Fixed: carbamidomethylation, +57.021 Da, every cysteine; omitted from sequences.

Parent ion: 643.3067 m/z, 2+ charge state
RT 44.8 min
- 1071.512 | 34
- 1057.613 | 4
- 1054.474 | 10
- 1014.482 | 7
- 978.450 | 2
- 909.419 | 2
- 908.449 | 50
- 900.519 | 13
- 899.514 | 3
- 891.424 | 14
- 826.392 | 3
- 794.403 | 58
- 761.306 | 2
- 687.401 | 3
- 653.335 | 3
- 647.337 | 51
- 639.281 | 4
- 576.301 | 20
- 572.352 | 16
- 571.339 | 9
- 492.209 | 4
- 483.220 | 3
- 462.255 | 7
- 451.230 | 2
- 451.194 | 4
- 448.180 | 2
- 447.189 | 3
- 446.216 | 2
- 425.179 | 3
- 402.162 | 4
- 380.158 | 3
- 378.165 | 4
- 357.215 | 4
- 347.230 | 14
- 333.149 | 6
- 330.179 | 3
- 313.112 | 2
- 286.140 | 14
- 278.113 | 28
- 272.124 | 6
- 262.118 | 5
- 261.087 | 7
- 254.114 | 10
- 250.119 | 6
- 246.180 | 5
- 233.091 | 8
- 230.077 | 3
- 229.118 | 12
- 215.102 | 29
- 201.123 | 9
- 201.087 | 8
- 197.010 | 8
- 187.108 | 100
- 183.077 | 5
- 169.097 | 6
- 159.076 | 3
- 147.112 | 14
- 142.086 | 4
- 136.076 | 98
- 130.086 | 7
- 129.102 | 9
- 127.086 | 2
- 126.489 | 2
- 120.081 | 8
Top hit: DVYNFANDTVK
Confidence in the match: 0.99
Lower-ranked matches: -
Theoretical neutral mass: 1284.5986 Da
Error: +0.2 ppm
Share of listed intensity explained: 76%
Bond coverage: 9 of 10
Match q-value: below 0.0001
Taxon: Sordaria macrospora
Stretches of unproven order: D1-V2
What each peak is: imm F (120.081) | y1-H2O (129.102) | y1-NH3 (130.086) | imm Y (136.076) | y1 (147.112) | a2 (187.108) | int(TV) (201.123) | b2 (215.102) | int(ND) (230.077) | y2 (246.180) | int(YN-CO) (250.119) | int(NF) (262.118) | int(YN) (278.113) | y3 (347.230) | b3 (378.165) | int(ANDT) (402.162) | int(YNF) (425.179) | y8-NH3 2+ (446.216) | int(FAND) (448.180) | y4 (462.255) | b4 (492.209) | y5 (576.301) | b5 (639.281) | y6 (647.337) | y7 (794.403) | y8-NH3 (891.424) | y8 (908.449) | y9-NH3 (1054.474) | y9 (1071.512)

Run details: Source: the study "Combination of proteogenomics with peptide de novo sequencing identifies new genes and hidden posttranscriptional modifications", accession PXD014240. The sample originates from Sordaria macrospora. Experimental condition: strain: R19027 (wild type); genotype: wild type; genome: PRJNA391581; material: mycelium; time: 7 days; medium: BMM liquid medium; method: trypsin digestion, pH 8. Proteolysis: trypsin.